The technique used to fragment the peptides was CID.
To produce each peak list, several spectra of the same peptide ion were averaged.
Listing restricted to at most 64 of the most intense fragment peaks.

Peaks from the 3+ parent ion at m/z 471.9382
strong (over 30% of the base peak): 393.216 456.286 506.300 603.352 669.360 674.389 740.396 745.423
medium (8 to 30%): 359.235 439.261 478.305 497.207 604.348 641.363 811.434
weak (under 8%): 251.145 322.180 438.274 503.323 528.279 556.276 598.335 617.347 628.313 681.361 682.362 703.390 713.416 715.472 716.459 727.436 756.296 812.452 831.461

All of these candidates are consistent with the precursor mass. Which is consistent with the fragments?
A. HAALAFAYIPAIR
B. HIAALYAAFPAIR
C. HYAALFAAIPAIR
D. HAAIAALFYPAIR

HIAALYAAFPAIR, candidate B. Tally of matched b and y ions: 6 for A, 13 for B, 4 for C and 5 for D.

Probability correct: 99%
Assignments:
* 359.235 = y3 +AIR
* 456.286 = y4 +P
* 603.352 = y5 +F
* 674.389 = y6 +A
* 745.423 = y7 +A
* 251.145 = b2 +HI
* 322.180 = b3 +A
* 393.216 = b4 +A
* 506.300 = b5 +L
* 669.360 = b6 +Y
* 740.396 = b7 +A
* 811.434 = b8 +A
* 528.279 = b10++ +FP
* 438.274 = y4-H2O
* 439.261 = y4-NH3
* 478.305 = a5
* 641.363 = a6
* 604.348 = y5 iso1